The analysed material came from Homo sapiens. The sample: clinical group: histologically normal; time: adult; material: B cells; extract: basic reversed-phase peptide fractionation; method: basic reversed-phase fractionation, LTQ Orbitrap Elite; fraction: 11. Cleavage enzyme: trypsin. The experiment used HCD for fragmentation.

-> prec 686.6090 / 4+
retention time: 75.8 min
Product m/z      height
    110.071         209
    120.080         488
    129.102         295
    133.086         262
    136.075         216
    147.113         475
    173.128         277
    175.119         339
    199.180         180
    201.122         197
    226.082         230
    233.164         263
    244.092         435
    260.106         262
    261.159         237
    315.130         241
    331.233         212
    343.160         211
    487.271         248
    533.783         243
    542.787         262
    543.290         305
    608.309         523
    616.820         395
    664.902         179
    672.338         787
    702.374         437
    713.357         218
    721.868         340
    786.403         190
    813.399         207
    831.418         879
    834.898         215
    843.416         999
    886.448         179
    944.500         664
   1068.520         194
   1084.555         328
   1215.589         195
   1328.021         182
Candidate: RVNKEESLQMQVQDILEQNEALK picked at isotope +1 [0.90]
Modified residues: none; Share of listed intensity explained: 64%; Cleavages seen: 9 of 22; Protein: Kinectin (KTN1, Q86UP2); Species: Homo sapiens; Measured neutral mass: 2742.407 Da (M+1 peak); Residues the ladder does not order: R1-Q9, Q13-I15, Q18-E20, A21-L22
Fragment annotation: {"y1": 147.113, "y3": 331.233, "y6": 702.374, "y7": 831.418, "y8": 944.500, "b9": 1084.555, "b9++": 542.787, "b10++": 608.309, "b11++": 672.338, "b12++": 721.868, "y1-H2O": 129.102, "y7-H2O": 813.399, "b2-NH3++": 120.080, "b9-H2O++": 533.783, "b12-NH3++": 713.357, "b14-NH3++": 834.898, "int(SL-CO)": 173.128, "int(SL)": 201.122, "int(QD)": 244.092, "int(QM)": 260.106, "int(NEA)": 315.130, "int(VQD)": 343.160, "b9++ isotope": 543.290}